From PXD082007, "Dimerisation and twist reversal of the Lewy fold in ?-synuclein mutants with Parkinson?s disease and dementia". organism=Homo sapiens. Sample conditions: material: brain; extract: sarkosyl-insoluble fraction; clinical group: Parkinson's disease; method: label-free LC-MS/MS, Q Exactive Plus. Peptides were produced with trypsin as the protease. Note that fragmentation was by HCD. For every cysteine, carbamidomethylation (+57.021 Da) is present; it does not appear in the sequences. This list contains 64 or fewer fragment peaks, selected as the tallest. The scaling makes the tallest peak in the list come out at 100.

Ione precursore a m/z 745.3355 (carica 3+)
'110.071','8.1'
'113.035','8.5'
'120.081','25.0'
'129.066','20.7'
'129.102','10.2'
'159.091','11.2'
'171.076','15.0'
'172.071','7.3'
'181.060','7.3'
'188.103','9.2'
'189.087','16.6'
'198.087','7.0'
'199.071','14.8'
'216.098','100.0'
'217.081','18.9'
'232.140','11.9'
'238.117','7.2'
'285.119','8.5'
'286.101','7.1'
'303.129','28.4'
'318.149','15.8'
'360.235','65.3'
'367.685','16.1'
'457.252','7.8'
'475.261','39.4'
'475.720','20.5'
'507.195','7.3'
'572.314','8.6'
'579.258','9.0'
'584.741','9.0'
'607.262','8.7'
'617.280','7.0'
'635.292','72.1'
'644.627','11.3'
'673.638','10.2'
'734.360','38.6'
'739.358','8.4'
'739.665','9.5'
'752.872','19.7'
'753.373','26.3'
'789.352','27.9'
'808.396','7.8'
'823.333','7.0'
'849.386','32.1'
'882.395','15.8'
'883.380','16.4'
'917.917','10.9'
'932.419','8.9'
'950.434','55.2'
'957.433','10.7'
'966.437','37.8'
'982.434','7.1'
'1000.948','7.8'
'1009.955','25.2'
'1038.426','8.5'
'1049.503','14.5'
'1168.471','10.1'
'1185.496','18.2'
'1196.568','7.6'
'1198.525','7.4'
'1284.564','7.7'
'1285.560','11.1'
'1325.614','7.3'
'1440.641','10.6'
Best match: TNSPAWHDEFVTDVCN[Deamidated]GRK [very high, 99%]
PTMs: deamidation on N16
Chemical formula: C95H140N28O33S
Monoisotopic mass: 2232.9858 Da
Error: -0.5 ppm
Share of listed intensity explained: 81%
Cleavages seen: 15 of 18
Source protein: Protein kinase C epsilon type (PRKCE, Q02156)
Measured neutral mass: 2232.985 Da
Order taken from the database: T1-N2, G17-K19
Matched peaks: b2 = 216.098, y5 = 635.292, y3 = 360.235, y8 = 950.434, y4 = 475.261, y6 = 734.360, y16²⁺ = 966.437, y7 = 849.386, b3 = 303.129, y13²⁺ = 789.352, y17²⁺ = 1009.955, F immonium = 120.081, y8²⁺ = 475.720, int(TD) = 217.081, b10 = 1185.496, int(TD-CO) = 189.087, y6²⁺ = 367.685, y14²⁺ = 882.395, y5²⁺ = 318.149, b2-NH3 = 199.071, y9 = 1049.503, y16³⁺ = 644.627, W immonium = 159.091, b11 13C = 1285.560, y15²⁺ = 917.917, y16-H2O²⁺ = 957.433, y12 = 1440.641, y17³⁺ = 673.638, y1-H2O = 129.102, b10-NH3 = 1168.471, parent-NH3³⁺ = 739.665, a2 = 188.103, b10-NH3²⁺ = 584.741, y8-H2O = 932.419, int(PAWHD) = 607.262, b9 = 1038.426, b3-H2O = 285.119, H immonium = 110.071, y4-H2O = 457.252, y17-H2O²⁺ = 1000.948, b11 = 1284.564, y10 = 1196.568, y11 = 1325.614, b3-NH3 = 286.101, b2-H2O = 198.087